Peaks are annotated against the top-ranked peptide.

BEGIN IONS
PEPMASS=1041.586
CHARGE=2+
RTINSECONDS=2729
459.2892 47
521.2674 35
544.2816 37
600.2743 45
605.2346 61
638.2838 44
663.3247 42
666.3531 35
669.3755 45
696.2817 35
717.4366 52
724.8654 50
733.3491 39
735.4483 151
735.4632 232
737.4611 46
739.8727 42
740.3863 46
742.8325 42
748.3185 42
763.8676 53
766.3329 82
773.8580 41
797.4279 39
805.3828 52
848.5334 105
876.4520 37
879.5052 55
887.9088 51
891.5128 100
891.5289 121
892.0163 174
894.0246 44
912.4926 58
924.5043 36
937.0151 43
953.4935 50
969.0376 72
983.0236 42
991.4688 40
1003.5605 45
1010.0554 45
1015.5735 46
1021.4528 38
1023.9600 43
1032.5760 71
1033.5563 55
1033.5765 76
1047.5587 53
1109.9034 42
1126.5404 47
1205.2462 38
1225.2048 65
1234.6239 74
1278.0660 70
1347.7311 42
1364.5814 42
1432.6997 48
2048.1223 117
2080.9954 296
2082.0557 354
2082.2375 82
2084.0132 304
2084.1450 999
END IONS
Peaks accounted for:
y6: 735.4483
b6-H2O: 748.3185
b6: 766.3329
y7: 848.5334
y15 2+: 891.5128
y15 2+ isotope: 892.0163
precursor-H2O 2+: 1032.5760
b10: 1234.6239
b11: 1347.7311
Best match: YHHQAEILEIIPQHILK - 75% or YHHQAEIIEIIPQHILK - 15%
The I/L forms fit the peaks equally well.
Observed mass: 2081.157 Da

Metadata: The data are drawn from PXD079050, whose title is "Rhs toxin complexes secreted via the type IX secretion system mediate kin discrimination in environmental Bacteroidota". The biological source of the sample is Chryseobacterium nematophagum. enzyme=trypsin. Instrument of acquisition: timsTOF HT.